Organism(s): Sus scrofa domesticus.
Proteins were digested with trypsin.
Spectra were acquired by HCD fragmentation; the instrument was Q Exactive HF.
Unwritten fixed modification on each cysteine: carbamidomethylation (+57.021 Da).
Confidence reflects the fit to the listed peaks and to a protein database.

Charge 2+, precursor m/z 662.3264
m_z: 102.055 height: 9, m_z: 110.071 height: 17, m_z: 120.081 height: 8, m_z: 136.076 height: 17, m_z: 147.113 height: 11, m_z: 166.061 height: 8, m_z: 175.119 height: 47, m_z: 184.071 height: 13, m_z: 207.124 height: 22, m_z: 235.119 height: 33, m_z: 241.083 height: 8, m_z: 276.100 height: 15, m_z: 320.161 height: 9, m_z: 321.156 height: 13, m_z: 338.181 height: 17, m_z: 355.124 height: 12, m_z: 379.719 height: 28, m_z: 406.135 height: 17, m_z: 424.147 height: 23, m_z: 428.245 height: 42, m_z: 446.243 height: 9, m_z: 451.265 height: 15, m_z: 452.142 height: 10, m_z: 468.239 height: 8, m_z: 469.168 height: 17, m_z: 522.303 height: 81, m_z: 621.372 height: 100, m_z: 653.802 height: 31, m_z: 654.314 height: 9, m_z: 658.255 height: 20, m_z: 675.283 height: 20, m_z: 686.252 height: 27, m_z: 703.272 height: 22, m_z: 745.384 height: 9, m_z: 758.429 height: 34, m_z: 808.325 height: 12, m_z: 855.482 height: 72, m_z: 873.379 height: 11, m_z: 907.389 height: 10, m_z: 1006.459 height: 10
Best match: (-17.03)-QENNPHVALYR (99%)
Formula: C58H86N18O18
Calculated mass: 1322.6367 Da
Observed mass: 1322.638 Da
Residues the ladder does not order: Q1-E2
Fragment assignments:
175.119  y1
338.181  y2
451.265  y3
522.303  y4
621.372  y5
758.429  y6
379.719  y6(2+)
855.482  y7
428.245  y7(2+)
241.083  b2
355.124  b3
469.168  b4
703.272  b6
873.379  b8
321.156  y2-NH3
452.142  b4-NH3
686.252  b6-NH3
675.283  a6
207.124  int(PH-CO)
235.119  int(PH)
102.055  imm E
110.071  imm H
136.076  imm Y
Further peaks fit a co-eluting peptide: YGVVVCEADTGR (2+), giving b3 320.161, y7 808.325, y8 907.389, y9 1006.459